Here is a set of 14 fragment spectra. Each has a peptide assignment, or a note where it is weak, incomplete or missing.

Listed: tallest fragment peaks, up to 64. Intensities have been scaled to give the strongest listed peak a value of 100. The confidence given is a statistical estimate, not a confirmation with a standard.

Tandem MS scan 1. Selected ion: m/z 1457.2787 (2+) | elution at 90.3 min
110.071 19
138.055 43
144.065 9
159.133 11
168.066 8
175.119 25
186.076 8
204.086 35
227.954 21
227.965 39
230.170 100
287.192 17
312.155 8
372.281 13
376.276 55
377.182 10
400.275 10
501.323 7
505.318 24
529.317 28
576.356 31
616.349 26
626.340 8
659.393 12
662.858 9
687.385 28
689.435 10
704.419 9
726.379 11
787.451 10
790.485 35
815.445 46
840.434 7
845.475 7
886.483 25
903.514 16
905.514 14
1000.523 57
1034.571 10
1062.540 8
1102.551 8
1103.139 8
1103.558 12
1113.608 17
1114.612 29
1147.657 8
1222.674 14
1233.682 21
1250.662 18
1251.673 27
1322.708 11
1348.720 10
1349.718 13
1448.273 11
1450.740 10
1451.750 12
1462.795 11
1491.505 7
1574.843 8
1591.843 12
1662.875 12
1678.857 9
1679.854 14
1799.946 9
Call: (tmt)-GLESAQANLHAEIDSLQDTLAEK(tmt) via the M+2 peak
Probability: 70%
Also possible: (tmt)-GLESAQANLHAEIDSLQ(deam)DTLAEK(tmt) via the M+1 peak (30%)
Interpreted peaks (first sequence):
376.276,y1
505.318,y2
576.356,y3
689.435,y4
790.485,y5
905.514,y6
1233.682,y9
1348.720,y10
287.192,b1
400.275,b2
529.317,b3
616.349,b4
687.385,b5
815.445,b6
886.483,b7
1000.523,b8
1113.608,b9
1250.662,b10
1450.740,b12
1678.857,b14
372.281,a2
501.323,a3
659.393,a5
787.451,a6
1222.674,a10
110.071,H immonium
230.170,whole tag
1114.612,b9 isotope
1251.673,b10 isotope
1349.718,y10 isotope
1451.750,b12 isotope
1679.854,b14 isotope

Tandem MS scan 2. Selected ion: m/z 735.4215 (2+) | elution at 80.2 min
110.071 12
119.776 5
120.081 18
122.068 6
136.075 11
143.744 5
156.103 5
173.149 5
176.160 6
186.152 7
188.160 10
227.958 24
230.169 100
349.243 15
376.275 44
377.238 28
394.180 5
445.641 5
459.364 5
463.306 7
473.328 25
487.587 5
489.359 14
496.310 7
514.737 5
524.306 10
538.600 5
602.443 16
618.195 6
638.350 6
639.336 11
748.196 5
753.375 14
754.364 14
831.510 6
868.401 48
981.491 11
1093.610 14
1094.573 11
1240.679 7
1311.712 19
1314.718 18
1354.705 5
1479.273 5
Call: (tmt)-FFN(deam)DNILK(tmt)
Probability: 50%
Also possible: (tmt)-FFNDN(deam)ILK(tmt) (45%)
Interpreted peaks (first sequence):
376.275,y1
489.359,y2
602.443,y3
831.510,y5
1093.610,y7
377.238,b1
524.306,b2
639.336,b3
754.364,b4
868.401,b5
981.491,b6
1094.573,b7
349.243,a1
496.310,a2
120.081,F immonium
230.169,whole tag

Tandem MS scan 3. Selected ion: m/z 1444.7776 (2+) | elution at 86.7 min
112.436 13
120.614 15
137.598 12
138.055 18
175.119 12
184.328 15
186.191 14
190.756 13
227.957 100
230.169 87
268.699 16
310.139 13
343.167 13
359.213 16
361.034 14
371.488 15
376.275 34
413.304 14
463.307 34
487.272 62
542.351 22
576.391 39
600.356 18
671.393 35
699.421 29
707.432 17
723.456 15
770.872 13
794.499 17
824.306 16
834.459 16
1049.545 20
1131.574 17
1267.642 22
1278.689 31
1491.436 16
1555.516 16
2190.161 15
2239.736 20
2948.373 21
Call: (tmt)-EQIVSTDEVGHDLTTVNLMLSK(tmt) via the M+1 peak
Probability: 90%
Explained intensity: 37%
Interpreted peaks:
376.275,y1
463.307,y2
576.391,y3
707.432,y4
359.213,b1
487.272,b2
600.356,b3
699.421,b4
1131.574,b8
230.169,whole tag

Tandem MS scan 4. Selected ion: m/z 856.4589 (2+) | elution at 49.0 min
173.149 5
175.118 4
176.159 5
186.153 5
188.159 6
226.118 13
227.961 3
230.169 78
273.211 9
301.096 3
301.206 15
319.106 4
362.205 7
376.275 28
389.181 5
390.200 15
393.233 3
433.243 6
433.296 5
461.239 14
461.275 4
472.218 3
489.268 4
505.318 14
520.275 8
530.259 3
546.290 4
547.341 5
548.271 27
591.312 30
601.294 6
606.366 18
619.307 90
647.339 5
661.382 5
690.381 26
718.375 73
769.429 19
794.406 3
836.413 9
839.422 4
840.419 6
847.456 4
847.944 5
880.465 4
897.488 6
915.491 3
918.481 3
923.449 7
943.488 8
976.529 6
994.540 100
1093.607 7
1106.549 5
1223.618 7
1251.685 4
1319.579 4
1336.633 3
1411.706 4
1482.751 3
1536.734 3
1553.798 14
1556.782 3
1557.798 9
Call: (tmt)-AC(cam)SAVPQYTEK(tmt)
Probability: 99%
Explained intensity: 79%
Specificity: one end was not made by the enzyme
Interpreted peaks:
376.275,y1
505.318,y2
606.366,y3
769.429,y4
897.488,y5
994.540,y6
1093.607,y7
1251.685,y9
1411.706,y10
301.206,b1
461.239,b2
548.271,b3
619.307,b4
718.375,b5
943.488,b7
1106.549,b8
1336.633,b10
880.465,y5-NH3
976.529,y6-H2O
530.259,b3-H2O
601.294,b4-H2O
273.211,a1
433.243,a2
520.275,a3
591.312,a4
690.381,a5
915.491,a7
847.456,precursor-H2O^2+
847.944,precursor-NH3^2+
226.118,internal PQ
301.096,internal C(cam)SA-H2O
319.106,internal C(cam)SA
389.181,internal PQY
230.169,whole tag

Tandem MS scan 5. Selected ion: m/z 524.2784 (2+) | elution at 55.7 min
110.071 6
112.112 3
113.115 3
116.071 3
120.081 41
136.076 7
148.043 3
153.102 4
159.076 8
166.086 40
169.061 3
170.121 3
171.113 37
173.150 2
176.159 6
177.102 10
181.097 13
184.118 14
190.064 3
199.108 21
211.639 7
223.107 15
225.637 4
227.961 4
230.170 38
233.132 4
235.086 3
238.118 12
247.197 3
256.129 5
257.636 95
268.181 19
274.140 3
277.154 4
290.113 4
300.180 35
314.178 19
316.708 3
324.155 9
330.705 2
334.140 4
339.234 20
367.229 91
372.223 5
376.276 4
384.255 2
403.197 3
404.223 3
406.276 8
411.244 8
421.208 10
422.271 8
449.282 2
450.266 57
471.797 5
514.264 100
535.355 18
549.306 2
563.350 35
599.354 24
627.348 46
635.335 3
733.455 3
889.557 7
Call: (tmt)-HM(ox)LPTGF
Probability: 99%
Explained intensity: 64%
Specificity: one end was not made by the enzyme
Interpreted peaks:
166.086,y1
223.107,y2
324.155,y3
421.208,y4
367.229,b1
514.264,b2
627.348,b3
403.197,y4-H2O
450.266,b2-CH4SO
563.350,b3-CH4SO
404.223,b5-H2O^2+
339.234,a1
599.354,a3
159.076,internal TG
171.113,internal PT-CO
181.097,internal PT-H2O
199.108,internal PT
238.118,internal PTG-H2O
256.129,internal PTG
110.071,H immonium
120.081,F immonium
230.170,whole tag

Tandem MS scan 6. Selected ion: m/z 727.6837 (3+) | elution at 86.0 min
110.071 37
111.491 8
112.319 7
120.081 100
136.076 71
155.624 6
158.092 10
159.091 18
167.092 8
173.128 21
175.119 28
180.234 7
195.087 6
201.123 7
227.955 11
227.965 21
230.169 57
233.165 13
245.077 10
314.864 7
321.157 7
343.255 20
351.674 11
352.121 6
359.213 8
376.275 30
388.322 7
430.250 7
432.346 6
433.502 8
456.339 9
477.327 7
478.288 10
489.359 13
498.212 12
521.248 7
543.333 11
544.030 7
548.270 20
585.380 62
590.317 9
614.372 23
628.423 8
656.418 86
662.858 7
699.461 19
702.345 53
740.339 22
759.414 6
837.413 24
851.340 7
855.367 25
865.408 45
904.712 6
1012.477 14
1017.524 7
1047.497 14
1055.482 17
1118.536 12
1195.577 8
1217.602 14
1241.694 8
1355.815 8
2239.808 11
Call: (tmt)-TC(cam)GPGYFLSIDELC(cam)YR via the M+1 peak
Probability: 99%
Explained intensity: 43%
Interpreted peaks:
175.119,y1
498.212,y3
740.339,y5
855.367,y6
1055.482,y8
548.270,b3
702.345,b5
865.408,b6
1012.477,b7
158.092,y1-NH3
321.157,y2-NH3
837.413,a6
120.081,F immonium
136.076,Y immonium
230.169,whole tag

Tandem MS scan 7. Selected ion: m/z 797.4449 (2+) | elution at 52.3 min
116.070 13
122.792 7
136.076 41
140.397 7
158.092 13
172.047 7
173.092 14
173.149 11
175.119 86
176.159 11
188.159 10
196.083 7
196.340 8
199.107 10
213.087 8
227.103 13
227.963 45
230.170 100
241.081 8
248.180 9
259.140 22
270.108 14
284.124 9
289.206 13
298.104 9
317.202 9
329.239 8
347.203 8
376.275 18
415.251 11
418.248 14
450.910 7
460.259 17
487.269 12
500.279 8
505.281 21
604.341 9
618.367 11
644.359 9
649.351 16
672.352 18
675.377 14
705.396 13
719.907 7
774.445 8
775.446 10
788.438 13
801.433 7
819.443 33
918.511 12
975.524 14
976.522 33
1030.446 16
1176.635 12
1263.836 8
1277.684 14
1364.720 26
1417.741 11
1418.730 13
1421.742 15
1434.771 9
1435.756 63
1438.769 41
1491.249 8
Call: (tmt)-STSISNVAGASLTR via the M+1 peak
Probability: 99%
Explained intensity: 43%
Interpreted peaks:
175.119,y1
604.341,y6
675.377,y7
774.445,y8
975.524,y10
317.202,b1
418.248,b2
505.281,b3
618.367,b4
705.396,b5
819.443,b6
918.511,b7
158.092,y1-NH3
259.140,y2-NH3
487.269,b3-H2O
801.433,b6-H2O
289.206,a1
788.438,precursor-NH3^2+
230.170,whole tag
775.446,y8 isotope
976.522,y10 isotope

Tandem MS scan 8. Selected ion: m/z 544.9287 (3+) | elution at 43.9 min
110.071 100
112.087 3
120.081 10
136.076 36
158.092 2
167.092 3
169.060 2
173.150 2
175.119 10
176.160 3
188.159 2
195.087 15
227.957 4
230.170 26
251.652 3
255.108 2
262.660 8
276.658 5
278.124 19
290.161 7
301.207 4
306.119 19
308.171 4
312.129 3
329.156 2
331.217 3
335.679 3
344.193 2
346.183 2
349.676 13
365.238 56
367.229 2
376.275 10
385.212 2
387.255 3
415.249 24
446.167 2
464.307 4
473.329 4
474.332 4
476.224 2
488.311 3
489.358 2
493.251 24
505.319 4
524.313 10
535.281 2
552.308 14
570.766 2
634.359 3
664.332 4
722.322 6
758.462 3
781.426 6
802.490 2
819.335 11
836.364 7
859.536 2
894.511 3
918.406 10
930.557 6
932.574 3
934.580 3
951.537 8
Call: not identified

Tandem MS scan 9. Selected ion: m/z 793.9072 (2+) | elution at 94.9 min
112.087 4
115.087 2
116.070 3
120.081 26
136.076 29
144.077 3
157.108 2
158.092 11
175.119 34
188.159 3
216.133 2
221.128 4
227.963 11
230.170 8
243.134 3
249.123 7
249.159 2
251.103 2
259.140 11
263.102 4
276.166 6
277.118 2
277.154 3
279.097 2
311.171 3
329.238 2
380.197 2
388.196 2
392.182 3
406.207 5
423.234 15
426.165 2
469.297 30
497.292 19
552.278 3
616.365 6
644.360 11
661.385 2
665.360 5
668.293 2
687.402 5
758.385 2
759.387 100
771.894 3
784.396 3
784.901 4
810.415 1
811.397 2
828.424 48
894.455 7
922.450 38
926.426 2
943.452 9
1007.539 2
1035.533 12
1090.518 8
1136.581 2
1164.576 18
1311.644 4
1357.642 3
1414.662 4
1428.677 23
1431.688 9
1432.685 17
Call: (tmt)-N(-nh3)GLFDYLEFTR
Probability: 70%
Interpreted peaks:
175.119,y1
276.166,y2
423.234,y3
552.278,y4
665.360,y5
828.424,y6
943.452,y7
1090.518,y8
497.292,b3
644.360,b4
759.387,b5
922.450,b6
1035.533,b7
1164.576,b8
1311.644,b9
157.108,y1-H2O
158.092,y1-NH3
259.140,y2-NH3
406.207,y3-NH3
810.415,y6-H2O
811.397,y6-NH3
926.426,y7-NH3
469.297,a3
616.365,a4
894.455,a6
1007.539,a7
1136.581,a8
784.901,precursor-H2O^2+
221.128,internal FT-CO
243.134,internal LE
249.123,internal FT
249.159,internal YL-CO
251.103,internal DY-CO
263.102,internal FD
277.118,internal EF
277.154,internal YL
279.097,internal DY
392.182,internal DYL
426.165,internal FDY
112.087,R-NH3 immonium
120.081,F immonium
136.076,Y immonium
230.170,whole tag

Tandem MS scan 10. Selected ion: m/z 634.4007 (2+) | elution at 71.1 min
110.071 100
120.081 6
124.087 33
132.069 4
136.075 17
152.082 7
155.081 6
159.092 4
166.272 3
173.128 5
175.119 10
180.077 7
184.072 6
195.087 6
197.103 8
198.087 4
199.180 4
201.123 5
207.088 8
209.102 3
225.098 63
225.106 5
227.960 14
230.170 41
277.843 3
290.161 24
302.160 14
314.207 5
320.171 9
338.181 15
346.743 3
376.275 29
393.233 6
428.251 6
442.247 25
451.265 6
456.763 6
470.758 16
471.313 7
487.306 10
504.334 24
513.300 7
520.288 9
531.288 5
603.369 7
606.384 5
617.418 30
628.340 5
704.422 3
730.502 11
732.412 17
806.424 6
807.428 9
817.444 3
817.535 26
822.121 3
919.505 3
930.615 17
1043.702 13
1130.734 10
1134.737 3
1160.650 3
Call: HSLLSLLQK(tmt)
Probability: 99%
Explained intensity: 57%
Interpreted peaks:
376.275,y1
504.334,y2
617.418,y3
730.502,y4
817.535,y5
930.615,y6
1043.702,y7
1130.734,y8
225.098,b2
338.181,b3
451.265,b4
487.306,y2-NH3
207.088,b2-H2O
320.171,b3-H2O
520.288,b5-H2O
197.103,a2
173.128,internal SL-CO
201.123,internal SL
314.207,internal SLL
110.071,H immonium
230.170,whole tag

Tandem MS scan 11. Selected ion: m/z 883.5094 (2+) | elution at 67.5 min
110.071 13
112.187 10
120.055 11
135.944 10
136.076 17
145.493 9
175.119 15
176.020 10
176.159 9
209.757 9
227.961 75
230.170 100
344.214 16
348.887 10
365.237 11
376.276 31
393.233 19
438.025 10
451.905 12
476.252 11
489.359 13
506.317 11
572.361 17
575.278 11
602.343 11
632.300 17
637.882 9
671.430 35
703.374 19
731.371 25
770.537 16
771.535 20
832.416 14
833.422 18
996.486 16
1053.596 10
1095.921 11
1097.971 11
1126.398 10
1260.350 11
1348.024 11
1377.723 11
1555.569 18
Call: (tmt)-NC(cam)AGVTYPAILK(tmt) via the M+1 peak
Probability: 99%
Explained intensity: 43%
Interpreted peaks:
376.276,y1
489.359,y2
770.537,y5
344.214,b1
575.278,b3
632.300,b4
731.371,b5
832.416,b6
476.252,a2
703.374,a5
136.076,Y immonium
230.170,whole tag
771.535,y5 isotope
833.422,b6 isotope

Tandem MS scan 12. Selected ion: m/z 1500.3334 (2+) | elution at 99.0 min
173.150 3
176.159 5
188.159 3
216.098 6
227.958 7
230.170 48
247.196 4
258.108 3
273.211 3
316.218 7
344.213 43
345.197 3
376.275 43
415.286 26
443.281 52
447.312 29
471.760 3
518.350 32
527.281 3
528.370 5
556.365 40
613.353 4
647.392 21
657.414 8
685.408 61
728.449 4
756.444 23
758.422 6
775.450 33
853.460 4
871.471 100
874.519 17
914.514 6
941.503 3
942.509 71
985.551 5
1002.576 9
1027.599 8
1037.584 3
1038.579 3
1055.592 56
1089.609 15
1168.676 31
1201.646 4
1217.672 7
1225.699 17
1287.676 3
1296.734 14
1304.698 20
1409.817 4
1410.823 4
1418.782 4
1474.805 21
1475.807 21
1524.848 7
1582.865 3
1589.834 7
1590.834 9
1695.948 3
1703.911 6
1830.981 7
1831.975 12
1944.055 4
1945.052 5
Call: (tmt)-NVLEADALLGAIDGISQSQVQEAAK(tmt) via the M+1 peak
Probability: 99%
Explained intensity: 94%
Interpreted peaks:
376.275,y1
447.312,y2
518.350,y3
647.392,y4
775.450,y5
874.519,y6
1002.576,y7
1089.609,y8
1217.672,y9
1304.698,y10
1474.805,y12
1589.834,y13
1830.981,y16
1944.055,y17
344.213,b1
443.281,b2
556.365,b3
685.408,b4
756.444,b5
871.471,b6
942.509,b7
1055.592,b8
1168.676,b9
1225.699,b10
1296.734,b11
1409.817,b12
1524.848,b13
758.422,y5-NH3
985.551,y7-NH3
1287.676,y10-NH3
853.460,b6-H2O
1037.584,b8-H2O
316.218,a1
415.286,a2
528.370,a3
657.414,a4
728.449,a5
914.514,a7
1027.599,a8
216.098,internal SQ
258.108,internal QE
230.170,whole tag
1038.579,b8-H2O isotope
1410.823,b12 isotope
1475.807,y12 isotope
1590.834,y13 isotope
1831.975,y16 isotope
1945.052,y17 isotope

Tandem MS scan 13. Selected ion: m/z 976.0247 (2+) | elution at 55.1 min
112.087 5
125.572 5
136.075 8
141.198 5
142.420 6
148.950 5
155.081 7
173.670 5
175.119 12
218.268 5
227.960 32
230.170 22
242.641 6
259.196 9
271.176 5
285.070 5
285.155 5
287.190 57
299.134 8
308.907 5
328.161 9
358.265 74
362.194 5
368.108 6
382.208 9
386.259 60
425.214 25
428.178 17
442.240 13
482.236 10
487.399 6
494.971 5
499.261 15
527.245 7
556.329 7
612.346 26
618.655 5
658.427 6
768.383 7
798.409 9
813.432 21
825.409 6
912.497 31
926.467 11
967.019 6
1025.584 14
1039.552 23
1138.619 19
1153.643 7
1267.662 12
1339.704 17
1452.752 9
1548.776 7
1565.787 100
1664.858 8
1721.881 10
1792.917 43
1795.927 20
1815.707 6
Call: (tmt)-GVP(ox)GQEVIQGEIGPP(ox)GR
Probability: 75%
Interpreted peaks:
175.119,y1
442.240,y4
499.261,y5
612.346,y6
798.409,y8
926.467,y9
1039.552,y10
1138.619,y11
1267.662,y12
1452.752,y14
1565.787,y15
1664.858,y16
287.190,b1
386.259,b2
556.329,b4
813.432,b6
912.497,b7
1025.584,b8
1153.643,b9
1339.704,b11
328.161,y3-NH3
425.214,y4-NH3
482.236,y5-NH3
1548.776,y15-NH3
259.196,a1
358.265,a2
967.019,precursor-H2O^2+
155.081,internal GP
299.134,internal P(ox)GQ
428.178,internal P(ox)GQE
527.245,internal P(ox)GQEV
112.087,R-NH3 immonium
230.170,whole tag

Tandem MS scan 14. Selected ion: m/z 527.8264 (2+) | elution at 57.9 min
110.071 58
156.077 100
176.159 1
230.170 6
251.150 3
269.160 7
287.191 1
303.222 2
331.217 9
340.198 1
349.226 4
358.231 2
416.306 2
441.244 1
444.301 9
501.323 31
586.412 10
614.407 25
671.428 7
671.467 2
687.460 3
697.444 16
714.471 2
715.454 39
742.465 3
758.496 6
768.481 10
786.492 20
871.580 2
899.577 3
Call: (tmt)-TLGITALH
Probability: 99%
Explained intensity: 94%
Specificity: one end was not made by the enzyme
Interpreted peaks:
156.077,y1
269.160,y2
340.198,y3
441.244,y4
331.217,b1
444.301,b2
501.323,b3
614.407,b4
715.454,b5
786.492,b6
899.577,b7
251.150,y2-H2O
697.444,b5-H2O
768.481,b6-H2O
303.222,a1
416.306,a2
586.412,a4
687.460,a5
758.496,a6
871.580,a7
110.071,H immonium
230.170,whole tag

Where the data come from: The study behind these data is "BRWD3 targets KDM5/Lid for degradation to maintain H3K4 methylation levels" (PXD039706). Sample from Drosophila melanogaster. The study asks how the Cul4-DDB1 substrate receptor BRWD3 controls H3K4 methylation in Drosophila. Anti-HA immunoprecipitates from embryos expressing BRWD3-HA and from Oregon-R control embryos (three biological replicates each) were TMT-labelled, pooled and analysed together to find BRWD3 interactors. Experimental condition: material: embryos; time: 18-24 h after egg laying; extract: anti-HA immunoprecipitation; mixed conditions: BRWD3-HA IP and Oregon-R control IP, 3 replicates each. Proteolysis was carried out with trypsin. Mass spectrometer Orbitrap Fusion, fragmentation HCD.